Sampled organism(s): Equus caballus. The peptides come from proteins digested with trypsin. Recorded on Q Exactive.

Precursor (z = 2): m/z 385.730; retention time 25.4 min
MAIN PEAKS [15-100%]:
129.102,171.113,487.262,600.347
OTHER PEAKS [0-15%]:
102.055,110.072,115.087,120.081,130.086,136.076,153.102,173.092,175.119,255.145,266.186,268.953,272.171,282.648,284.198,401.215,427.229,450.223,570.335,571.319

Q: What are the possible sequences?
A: GLLGTGPR, probability 0.95

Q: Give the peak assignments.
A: 153.102 is b2-H2O, 171.113 is b2, 175.119 is y1, 255.145 is y2-NH3, 266.186 is b3-H2O, 272.171 is y2, 284.198 is b3, 487.262 is y5, 600.347 is y6

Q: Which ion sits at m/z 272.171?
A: Ion: y2. m/z: 272.171. Corresponds to the last 2 residues (PR), charge 1+.

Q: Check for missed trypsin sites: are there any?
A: Missed cleavages: none.

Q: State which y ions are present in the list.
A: y1, y2, y5 and y6.